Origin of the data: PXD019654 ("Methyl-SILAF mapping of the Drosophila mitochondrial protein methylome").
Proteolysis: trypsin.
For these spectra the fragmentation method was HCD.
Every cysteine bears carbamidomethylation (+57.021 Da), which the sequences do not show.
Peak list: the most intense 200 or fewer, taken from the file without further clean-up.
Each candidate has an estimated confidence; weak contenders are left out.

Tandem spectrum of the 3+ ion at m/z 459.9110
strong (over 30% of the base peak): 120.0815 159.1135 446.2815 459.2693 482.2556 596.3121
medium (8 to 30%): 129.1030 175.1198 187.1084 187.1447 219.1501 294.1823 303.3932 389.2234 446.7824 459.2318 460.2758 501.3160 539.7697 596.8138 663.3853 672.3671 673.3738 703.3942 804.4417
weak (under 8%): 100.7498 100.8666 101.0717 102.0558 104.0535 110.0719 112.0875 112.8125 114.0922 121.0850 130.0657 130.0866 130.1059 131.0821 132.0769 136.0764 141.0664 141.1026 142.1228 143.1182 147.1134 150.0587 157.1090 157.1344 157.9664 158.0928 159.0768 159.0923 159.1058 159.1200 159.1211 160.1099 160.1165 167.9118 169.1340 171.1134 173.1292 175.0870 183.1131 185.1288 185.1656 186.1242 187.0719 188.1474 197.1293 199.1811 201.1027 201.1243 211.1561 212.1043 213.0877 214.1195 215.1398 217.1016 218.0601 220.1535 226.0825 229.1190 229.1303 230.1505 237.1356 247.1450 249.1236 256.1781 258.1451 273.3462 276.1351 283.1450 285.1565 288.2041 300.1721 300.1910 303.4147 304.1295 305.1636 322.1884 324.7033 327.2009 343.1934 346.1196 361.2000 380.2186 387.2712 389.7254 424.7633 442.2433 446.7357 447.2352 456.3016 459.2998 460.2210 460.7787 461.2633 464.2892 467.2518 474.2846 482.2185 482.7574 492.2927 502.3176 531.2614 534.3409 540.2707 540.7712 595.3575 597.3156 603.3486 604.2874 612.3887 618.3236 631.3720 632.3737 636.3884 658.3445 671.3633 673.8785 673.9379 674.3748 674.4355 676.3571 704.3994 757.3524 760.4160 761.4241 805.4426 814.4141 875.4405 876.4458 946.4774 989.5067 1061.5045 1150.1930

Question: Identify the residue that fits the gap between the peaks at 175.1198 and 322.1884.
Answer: Observed difference: 147.0686. Matching residue: phenylalanine (F). Residue mass: 147.0684.

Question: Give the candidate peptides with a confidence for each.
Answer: SVLDADEGIRFR, probability 99%

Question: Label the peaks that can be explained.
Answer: 102.06 imm(E), 112.09 imm(R-NH3), 120.08 imm(F), 121.09 imm(F) 13C, 143.12 int. GI-CO, 157.11 y1-H2O, 158.09 y1-NH3, 159.08 int. DA-CO, 159.11 a2, 171.11 int. GI, 175.12 y1, 187.07 int. DA, 187.11 b2, 201.12 int. LD-CO, 229.12 int. LD, 300.19 b3, 305.16 y2-NH3, 322.19 y2, 324.70 y5++, 380.22 y6-H2O++, 389.22 y6++, 389.73 y6++ 13C, 446.74 y7++, 447.24 y7++ 13C, 474.28 int. GIRF, 482.26 y8++, 482.76 y8++ 13C, 531.26 y9-NH3++, 539.77 y9++, 540.27 y9++ 13C, 540.77 y9++ 13C2, 596.31 y10++, 596.81 y10++ 13C, 597.32 y10++ 13C2, 631.37 y5-NH3, 632.37 y5-NH3 13C, 760.42 y6-NH3, 761.42 y6-NH3 13C, 875.44 y7-NH3, 876.45 y7-NH3 13C, 946.48 y8-NH3, 1061.50 y9-NH3

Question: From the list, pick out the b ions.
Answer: b2 and b3.

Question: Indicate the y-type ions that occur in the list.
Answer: y1, y2, y5, y6, y7, y8, y9 and y10.

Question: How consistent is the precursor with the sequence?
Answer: Theoretical m/z 459.9089; mass error +4.6 ppm.

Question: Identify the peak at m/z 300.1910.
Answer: The signal at m/z 300.1910 is annotated b3: the first 3 residues (SVL), charge 1+.